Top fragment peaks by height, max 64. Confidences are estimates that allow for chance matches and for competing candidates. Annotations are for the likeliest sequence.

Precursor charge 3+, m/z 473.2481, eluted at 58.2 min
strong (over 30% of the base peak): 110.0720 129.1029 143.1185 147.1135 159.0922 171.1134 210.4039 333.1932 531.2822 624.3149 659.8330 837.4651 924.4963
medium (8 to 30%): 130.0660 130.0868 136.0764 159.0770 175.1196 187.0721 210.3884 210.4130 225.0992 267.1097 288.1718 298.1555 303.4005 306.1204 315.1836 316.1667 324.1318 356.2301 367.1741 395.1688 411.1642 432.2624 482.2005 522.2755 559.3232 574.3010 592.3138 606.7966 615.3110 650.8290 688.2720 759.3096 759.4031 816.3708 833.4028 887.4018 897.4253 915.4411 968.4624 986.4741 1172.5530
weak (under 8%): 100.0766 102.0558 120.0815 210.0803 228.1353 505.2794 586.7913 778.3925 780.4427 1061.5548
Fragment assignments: 147.11 = y1; 333.19 = y2; 432.26 = y3; 780.44 = y6; 837.47 = y7; 924.50 = y8; 1061.55 = y9; 531.28 = y9²⁺; 624.31 = y11²⁺; 659.83 = y12²⁺; 171.11 = b2; 228.14 = b3; 986.47 = b10; 129.10 = y1-H2O; 130.09 = y1-NH3; 315.18 = y2-H2O; 316.17 = y2-NH3; 522.28 = y9-H2O²⁺; 615.31 = y11-H2O²⁺; 650.83 = y12-H2O²⁺; 968.46 = b10-H2O; 143.12 = a2; 159.08 = int GE-CO; 187.07 = int GE; 225.10 = int HS; 267.11 = int EH; 306.12 = int GEH-H2O; 324.13 = int GEH; 395.17 = int AGEH; 411.16 = int GEHS; 102.06 = imm E; 110.07 = imm H; 136.08 = imm Y; 159.09 = imm W
First choice: VAGEHSGGYKVWK
Chance of being right: 99%
Source protein: Levy, isoform A (levy, Q9W1N3)
Residues: 27-39
Taxon: Drosophila melanogaster
Precursor neutral mass: 1416.722 Da
Termini: one end was not made by the enzyme

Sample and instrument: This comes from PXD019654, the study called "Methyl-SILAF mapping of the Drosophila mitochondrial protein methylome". Organism(s): Drosophila melanogaster. Digestion of the proteins employed trypsin. Fragmentation by HCD.